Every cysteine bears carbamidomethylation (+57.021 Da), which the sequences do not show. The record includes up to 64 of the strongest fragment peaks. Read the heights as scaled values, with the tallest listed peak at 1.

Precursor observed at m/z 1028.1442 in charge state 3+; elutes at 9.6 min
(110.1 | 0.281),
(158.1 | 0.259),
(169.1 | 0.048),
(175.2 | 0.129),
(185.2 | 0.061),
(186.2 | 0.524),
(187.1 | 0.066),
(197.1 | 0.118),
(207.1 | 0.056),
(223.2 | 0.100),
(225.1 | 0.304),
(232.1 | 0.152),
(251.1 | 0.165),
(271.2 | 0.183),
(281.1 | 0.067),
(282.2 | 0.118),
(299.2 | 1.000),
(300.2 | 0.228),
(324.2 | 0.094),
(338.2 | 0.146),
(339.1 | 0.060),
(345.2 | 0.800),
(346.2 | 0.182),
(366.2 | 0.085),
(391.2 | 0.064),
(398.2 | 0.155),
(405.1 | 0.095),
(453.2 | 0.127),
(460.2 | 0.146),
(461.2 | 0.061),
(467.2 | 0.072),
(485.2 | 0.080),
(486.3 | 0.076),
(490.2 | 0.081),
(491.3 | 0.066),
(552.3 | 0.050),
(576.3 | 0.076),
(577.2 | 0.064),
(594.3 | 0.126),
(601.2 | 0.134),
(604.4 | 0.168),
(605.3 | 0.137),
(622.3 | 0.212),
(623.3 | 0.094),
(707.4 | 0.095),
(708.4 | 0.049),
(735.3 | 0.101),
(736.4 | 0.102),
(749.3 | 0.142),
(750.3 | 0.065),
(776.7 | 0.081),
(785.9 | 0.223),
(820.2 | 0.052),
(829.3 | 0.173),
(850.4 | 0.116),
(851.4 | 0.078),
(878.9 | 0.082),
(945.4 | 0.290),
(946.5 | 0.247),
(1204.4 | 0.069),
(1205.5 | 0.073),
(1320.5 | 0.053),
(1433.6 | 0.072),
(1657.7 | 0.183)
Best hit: KPSSYEAEPDTAIGCRCLTDVGDSQLGR (75%); alternatively GQLGNWMSPAEFQQAVDERFPGCMLGR isolated at M+1 (10%); alternatively other (15%)
Another sequence also explains some of the peaks.
Observed mass: 3081.411 Da
Annotated peaks for the first candidate: 158.1 y1-NH3, 175.2 y1, 232.1 y2, 282.2 b5^2, 338.2 y6^2, 345.2 y3, 735.3 a7, 1204.4 b22^2, 1205.5 b11, 1320.5 y12

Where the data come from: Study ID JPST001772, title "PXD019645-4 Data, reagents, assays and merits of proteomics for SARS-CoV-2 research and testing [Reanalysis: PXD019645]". The protease here was trypsin. Spectra from Orbitrap Fusion Lumos. Fragment tolerance: 0.5 m/z.